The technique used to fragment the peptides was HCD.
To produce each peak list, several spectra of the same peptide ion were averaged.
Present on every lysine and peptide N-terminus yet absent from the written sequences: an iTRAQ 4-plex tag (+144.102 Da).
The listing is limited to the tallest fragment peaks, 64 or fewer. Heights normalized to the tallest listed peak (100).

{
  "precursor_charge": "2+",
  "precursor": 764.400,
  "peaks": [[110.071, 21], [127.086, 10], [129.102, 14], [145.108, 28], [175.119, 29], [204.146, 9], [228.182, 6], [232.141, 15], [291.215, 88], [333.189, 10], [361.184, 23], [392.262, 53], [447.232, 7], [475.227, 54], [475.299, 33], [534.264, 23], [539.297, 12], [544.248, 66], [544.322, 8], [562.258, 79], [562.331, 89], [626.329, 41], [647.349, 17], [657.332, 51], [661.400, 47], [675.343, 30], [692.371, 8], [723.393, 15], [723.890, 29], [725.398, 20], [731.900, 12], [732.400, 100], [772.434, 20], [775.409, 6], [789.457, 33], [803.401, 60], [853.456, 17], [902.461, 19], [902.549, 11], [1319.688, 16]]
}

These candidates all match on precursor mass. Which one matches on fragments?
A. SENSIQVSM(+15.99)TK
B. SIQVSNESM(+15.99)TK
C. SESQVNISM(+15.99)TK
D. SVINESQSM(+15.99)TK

Answer: A, SENSIQVSM(+15.99)TK.

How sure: 99%
Identified fragments:
291.22,y1
392.26,y2
539.30,y3
626.33,y4
725.40,y5
853.46,y6
232.14,b1
361.18,b2
475.23,b3
562.26,b4
675.34,b5
803.40,b6
902.46,b7
475.30,y3-CH4SO
562.33,y4-CH4SO
661.40,y5-CH4SO
789.46,y6-CH4SO
902.55,y7-CH4SO
544.25,b4-H2O
657.33,b5-H2O
204.15,a1
333.19,a2
447.23,a3
534.26,a4
647.35,a5
775.41,a6
732.40,precursor-CH4SO^2
145.11,cleaved tag